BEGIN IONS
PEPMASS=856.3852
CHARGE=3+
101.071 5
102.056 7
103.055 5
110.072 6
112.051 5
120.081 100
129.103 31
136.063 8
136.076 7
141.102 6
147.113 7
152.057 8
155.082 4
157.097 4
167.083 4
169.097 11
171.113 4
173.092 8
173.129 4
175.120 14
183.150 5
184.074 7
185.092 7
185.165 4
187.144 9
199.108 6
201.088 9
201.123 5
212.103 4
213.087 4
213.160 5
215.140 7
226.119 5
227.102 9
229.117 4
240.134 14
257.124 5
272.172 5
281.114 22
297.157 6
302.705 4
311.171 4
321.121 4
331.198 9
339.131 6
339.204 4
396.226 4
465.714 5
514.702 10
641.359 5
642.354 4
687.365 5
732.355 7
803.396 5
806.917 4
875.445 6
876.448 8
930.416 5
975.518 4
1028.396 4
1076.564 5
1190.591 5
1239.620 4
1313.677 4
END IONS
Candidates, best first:
* (pyro)-QRS(ph)LHGDGNPEPSLNELVDDPSK - 0.60
* something unlisted - 0.40
Neutral mass: 2566.134 Da
Peak identities:
  101.07 Q immonium
  102.06 E immonium
  110.07 H immonium
  129.10 y1-H2O+
  147.11 y1+
  157.10 y3-H2O++
  331.20 y3+
  465.71 b9-H3PO4++
  514.70 b9++
  930.42 b9-H3PO4+
  1028.40 b9+

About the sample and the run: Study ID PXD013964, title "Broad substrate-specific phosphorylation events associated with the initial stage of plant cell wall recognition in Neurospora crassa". The sample was taken from Neurospora crassa. Sample conditions: strain: FGSC 2489; genotype: wild type; medium: Vogel's salts, pre-grown on 2% sucrose; treatment: D-xylose; dose: 2 mM; time: 2 minute; extract: IMAC phosphopeptide enrichment. Protease used: trypsin. Acquisition was done on Q Exactive.